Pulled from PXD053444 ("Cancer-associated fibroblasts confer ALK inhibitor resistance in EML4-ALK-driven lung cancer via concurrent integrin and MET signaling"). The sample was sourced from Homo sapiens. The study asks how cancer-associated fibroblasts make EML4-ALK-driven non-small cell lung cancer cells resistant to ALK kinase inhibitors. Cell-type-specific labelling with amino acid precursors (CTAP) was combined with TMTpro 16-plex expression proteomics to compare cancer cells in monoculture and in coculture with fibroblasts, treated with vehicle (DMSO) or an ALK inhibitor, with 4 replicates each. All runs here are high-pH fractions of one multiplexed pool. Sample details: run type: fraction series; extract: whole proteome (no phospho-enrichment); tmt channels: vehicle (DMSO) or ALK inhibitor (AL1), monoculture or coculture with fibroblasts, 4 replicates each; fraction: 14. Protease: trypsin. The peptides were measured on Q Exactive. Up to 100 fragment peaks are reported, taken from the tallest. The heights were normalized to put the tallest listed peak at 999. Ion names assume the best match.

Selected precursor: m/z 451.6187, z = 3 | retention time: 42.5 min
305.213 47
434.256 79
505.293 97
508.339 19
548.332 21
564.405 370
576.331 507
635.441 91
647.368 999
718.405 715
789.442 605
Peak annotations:
ion	m/z
y2	564.405
y3	635.441
b1	434.256
b2	505.293
b3	576.331
b4	647.368
b5	718.405
b6	789.442
a3	548.332
intact tag	305.213
Candidate peptides:
  [+304.2071]-EAAAAALK[+304.2071] - 99%
Molecular formula: C48[13C]14H107N11[15N]4O17
Calculated monoisotopic mass: 1351.8320 Da
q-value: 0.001
Source protein: NAD(P)H dehydrogenase [quinone] 1 (NQO1, P15559)
Organism: Homo sapiens
Residues the ladder does not order: L7-K8